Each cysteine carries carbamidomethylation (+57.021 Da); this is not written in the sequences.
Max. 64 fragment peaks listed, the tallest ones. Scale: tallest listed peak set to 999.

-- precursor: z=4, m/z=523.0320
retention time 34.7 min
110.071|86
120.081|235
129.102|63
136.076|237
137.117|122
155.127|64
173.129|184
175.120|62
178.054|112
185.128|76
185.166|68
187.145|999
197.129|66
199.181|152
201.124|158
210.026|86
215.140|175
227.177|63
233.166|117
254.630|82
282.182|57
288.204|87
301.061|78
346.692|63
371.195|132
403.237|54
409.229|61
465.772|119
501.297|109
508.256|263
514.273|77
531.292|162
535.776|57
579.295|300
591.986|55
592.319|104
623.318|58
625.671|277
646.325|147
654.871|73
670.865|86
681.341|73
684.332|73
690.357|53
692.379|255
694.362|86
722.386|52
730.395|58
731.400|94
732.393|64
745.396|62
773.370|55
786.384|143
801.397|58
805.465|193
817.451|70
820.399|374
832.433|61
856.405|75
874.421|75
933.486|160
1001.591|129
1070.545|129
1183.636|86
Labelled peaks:
| m/z | ion |
|---|---|
| 185.13 | y1 |
| 371.20 | y3 |
| 508.26 | y4 |
| 254.63 | y4(2+) |
| 579.30 | y5 |
| 692.38 | y6 |
| 346.69 | y6(2+) |
| 805.47 | y7 |
| 403.24 | y7(2+) |
| 1001.59 | y9 |
| 501.30 | y9(2+) |
| 670.87 | y12(2+) |
| 591.99 | y16(3+) |
| 625.67 | y17(3+) |
| 215.14 | b2 |
| 197.13 | b2-H2O |
| 1070.55 | b10-H2O |
| 535.78 | b10-H2O(2+) |
| 187.15 | a2 |
| 199.18 | int(LL-CO) |
| 227.18 | int(LL) |
| 110.07 | imm H |
| 120.08 | imm F |
| 592.32 | y16(3+) M+1 |
Possible sequences: {"TITGFQTHTTPVLLAHGER[Label:13C(6)15N(4)]": 0.99}
Molecular formula: C86[13C]6H147N23[15N]4O28 | Precursor error: -0.1 ppm | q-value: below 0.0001 | Protein: 26S proteasome non-ATPase regulatory subunit 2 (PSMD2, Q13200) | Organism: Homo sapiens | Neutral mass: 2088.099 Da | Residues whose order the peaks leave open: T1-I2, G4-T7, H8-T10, P11-V12, G17-E18

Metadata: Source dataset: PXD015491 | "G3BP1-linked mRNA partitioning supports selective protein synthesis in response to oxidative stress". Organism of origin: Homo sapiens. The study asks how the stress granule nucleator G3BP1 partitions mRNAs and proteins under arsenite-induced oxidative stress in prostate cancer PC-3 cells. For proteomics, APEX proximity labelling compared heavy SILAC cells expressing APEX-G3BP1 with light SILAC cells expressing empty APEX vector, with or without arsenite. Biotinylated proteins were pulled down with streptavidin and the light and heavy samples were mixed per run. The sample: strain: PC-3; material: cells; extract: streptavidin pull-down of APEX-biotinylated proteins; silac mix: light empty-vector APEX control and heavy APEX-G3BP1. The digestion used trypsin. Acquisition details: instrument Orbitrap Fusion Lumos, fragmentation HCD.